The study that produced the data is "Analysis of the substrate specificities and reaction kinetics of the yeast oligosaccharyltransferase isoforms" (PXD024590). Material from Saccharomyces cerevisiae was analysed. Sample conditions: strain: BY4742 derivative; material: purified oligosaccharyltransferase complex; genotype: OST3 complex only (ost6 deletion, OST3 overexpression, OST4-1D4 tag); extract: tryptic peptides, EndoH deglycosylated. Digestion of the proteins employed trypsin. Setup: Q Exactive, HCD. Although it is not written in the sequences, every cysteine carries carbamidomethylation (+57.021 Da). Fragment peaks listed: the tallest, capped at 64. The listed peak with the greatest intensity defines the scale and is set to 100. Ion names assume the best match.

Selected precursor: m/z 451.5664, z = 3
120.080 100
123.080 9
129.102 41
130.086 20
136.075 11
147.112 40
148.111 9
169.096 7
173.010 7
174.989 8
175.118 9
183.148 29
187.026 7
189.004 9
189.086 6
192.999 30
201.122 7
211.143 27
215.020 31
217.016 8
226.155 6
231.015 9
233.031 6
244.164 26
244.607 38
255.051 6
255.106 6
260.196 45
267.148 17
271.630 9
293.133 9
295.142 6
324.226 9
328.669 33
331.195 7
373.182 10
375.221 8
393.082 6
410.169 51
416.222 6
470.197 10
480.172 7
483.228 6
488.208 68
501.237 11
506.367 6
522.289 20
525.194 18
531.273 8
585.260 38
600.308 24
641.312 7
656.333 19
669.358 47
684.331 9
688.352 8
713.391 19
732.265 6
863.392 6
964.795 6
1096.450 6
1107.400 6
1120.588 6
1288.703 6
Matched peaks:
mz,ion
147.112,y1 +K
260.196,y2 +L
375.221,y3 +D
522.289,y4 +F
669.358,y5 +F
373.182,b3 +SER
488.208,b4 +D
244.607,b4²⁺
585.260,b5 +P
293.133,b5²⁺
684.331,b6 +V
129.102,y1-H2O
130.086,y1-NH3
470.197,b4-H2O
189.086,a2
656.333,a6
267.148,int. FF-CO
295.142,int. FF
410.169,int. FFD
120.080,immonium F
Potential peptides: {"SERDPVFFDLK": "99%"}
Formula: C62H93N15O19
Monoisotopic mass: 1351.6772 Da
Backbone bonds with an ion: 8 of 10
Taxon: Saccharomyces cerevisiae
Neutral mass: 1351.677 Da
Residues the ladder does not order: S1-R3